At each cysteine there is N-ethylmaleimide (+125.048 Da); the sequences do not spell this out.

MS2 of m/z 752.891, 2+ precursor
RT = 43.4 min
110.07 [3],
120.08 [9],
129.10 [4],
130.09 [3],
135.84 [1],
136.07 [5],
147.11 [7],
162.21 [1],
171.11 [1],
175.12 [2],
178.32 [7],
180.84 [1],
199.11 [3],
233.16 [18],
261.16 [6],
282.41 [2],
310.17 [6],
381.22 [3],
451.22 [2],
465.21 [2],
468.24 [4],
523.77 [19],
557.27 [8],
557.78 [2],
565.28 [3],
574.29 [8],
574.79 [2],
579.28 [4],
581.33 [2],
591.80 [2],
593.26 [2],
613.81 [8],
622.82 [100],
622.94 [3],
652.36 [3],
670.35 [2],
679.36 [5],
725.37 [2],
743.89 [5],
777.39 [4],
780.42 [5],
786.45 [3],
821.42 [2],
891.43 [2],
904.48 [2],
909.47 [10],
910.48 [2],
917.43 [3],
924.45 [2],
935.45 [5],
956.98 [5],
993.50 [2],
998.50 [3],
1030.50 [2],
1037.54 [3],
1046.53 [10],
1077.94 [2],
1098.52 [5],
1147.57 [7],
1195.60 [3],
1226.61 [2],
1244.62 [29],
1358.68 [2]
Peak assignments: 110.07 = immonium H; 120.08 = immonium F; 129.10 = y1-H2O; 130.09 = y1-NH3; 136.07 = immonium Y; 147.11 = y1; 171.11 = internal PT-CO; 199.11 = internal PT; 233.16 = a2; 261.16 = b2; 310.17 = y2; 381.22 = y3; 451.22 = y4-NH3; 465.21 = internal PTHE; 468.24 = y4; 523.77 = y9 2+; 565.28 = y10-H2O 2+; 574.29 = y10 2+; 581.33 = y5; 593.26 = internal PTHEQ; 613.81 = y11-H2O 2+; 622.82 = y11 2+; 652.36 = y6; 670.35 = y12-H2O 2+; 679.36 = y12 2+; 743.89 = precursor-H2O 2+; 780.42 = y7; 909.47 = y8; 924.45 = b8; 1037.54 = b9; 1046.53 = y9; 1147.57 = y10; 1195.60 = b11; 1226.61 = y11-H2O; 1244.62 = y11; 1358.68 = b12
Putative peptide: FLPTHEQALSAYK (almost certain)
Intensity explained: 80%
Bond coverage: 12 of 12
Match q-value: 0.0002
Measured neutral mass: 1503.767 Da
Order taken from the database: none

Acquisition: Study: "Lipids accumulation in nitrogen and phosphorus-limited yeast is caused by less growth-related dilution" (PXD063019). The study covers Yarrowia lipolytica and Rhodotorula toruloides. The study tests whether lipid accumulation in nitrogen- or phosphorus-limited oleaginous yeasts comes from higher lipid biosynthetic flux or from less dilution by growth, using 13C-glucose tracing and quantitative proteomics in Rhodotorula toruloides and Yarrowia lipolytica. These runs are label-free, absolute-quantification proteomics of R. toruloides lysate spiked with the UPS2 standard and fractionated by reverse-phase HPLC. Sample details: strain: IFO0880; material: cells; method: label-free data-dependent acquisition, Orbitrap Fusion Lumos. Proteolysis was carried out with trypsin. Fragmentation was done with HCD.